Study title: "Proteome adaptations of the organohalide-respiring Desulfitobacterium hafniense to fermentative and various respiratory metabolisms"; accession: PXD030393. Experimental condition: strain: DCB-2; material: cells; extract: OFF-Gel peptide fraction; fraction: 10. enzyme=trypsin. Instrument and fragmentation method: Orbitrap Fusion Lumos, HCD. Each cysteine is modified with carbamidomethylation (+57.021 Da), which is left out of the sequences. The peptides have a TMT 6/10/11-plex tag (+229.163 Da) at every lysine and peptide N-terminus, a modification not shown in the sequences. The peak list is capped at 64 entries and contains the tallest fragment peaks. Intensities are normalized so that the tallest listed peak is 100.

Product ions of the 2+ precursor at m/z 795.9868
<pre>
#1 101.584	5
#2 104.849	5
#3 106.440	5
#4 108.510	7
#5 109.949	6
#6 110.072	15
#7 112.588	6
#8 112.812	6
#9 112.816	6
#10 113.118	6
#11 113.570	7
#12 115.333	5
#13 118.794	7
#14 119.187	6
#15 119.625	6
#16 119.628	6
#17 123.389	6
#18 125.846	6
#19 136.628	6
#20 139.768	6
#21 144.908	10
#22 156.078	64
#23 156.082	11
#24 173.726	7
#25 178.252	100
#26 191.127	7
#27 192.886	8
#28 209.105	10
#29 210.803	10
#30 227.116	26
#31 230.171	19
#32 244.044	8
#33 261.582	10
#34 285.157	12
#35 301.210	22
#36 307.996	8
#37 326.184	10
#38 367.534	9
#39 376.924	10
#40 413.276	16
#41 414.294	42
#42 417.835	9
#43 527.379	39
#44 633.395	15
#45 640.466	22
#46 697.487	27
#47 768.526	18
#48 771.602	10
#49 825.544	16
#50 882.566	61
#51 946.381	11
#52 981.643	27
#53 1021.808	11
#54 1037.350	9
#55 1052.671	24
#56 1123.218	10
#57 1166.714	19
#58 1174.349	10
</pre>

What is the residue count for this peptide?
Number of residues: 15.

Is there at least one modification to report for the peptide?
No reportable modification.

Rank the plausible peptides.
ALIIGAGGVANVVAH (almost certain, 99%)

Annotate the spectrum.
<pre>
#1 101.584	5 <unknown>
#2 104.849	5 <unknown>
#3 106.440	5 <unknown>
#4 108.510	7 <unknown>
#5 109.949	6 <unknown>
#6 110.072	15 <H immonium>
#7 112.588	6 <unknown>
#8 112.812	6 <unknown>
#9 112.816	6 <unknown>
#10 113.118	6 <unknown>
#11 113.570	7 <unknown>
#12 115.333	5 <unknown>
#13 118.794	7 <unknown>
#14 119.187	6 <unknown>
#15 119.625	6 <unknown>
#16 119.628	6 <unknown>
#17 123.389	6 <unknown>
#18 125.846	6 <unknown>
#19 136.628	6 <unknown>
#20 139.768	6 <unknown>
#21 144.908	10 <unknown>
#22 156.078	64 <y1>
#23 156.082	11 <unknown>
#24 173.726	7 <unknown>
#25 178.252	100 <unknown>
#26 191.127	7 <unknown>
#27 192.886	8 <unknown>
#28 209.105	10 <y2-18>
#29 210.803	10 <unknown>
#30 227.116	26 <y2>
#31 230.171	19 <cleaved tag>
#32 244.044	8 <unknown>
#33 261.582	10 <unknown>
#34 285.157	12 <VAN internal>
#35 301.210	22 <b1>
#36 307.996	8 <unknown>
#37 326.184	10 <y3>
#38 367.534	9 <unknown>
#39 376.924	10 <unknown>
#40 413.276	16 <unknown>
#41 414.294	42 <b2>
#42 417.835	9 <unknown>
#43 527.379	39 <b3>
#44 633.395	15 <unknown>
#45 640.466	22 <b4>
#46 697.487	27 <b5>
#47 768.526	18 <b6>
#48 771.602	10 <unknown>
#49 825.544	16 <b7>
#50 882.566	61 <b8>
#51 946.381	11 <unknown>
#52 981.643	27 <b9>
#53 1021.808	11 <unknown>
#54 1037.350	9 <unknown>
#55 1052.671	24 <b10>
#56 1123.218	10 <unknown>
#57 1166.714	19 <b11>
#58 1174.349	10 <unknown>
</pre>

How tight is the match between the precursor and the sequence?
The error is +8.4 ppm relative to the theoretical m/z of 795.9801.

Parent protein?
Saccharopine dehydrogenase (Dhaf_1555, B8FP80), residues 4 to 18.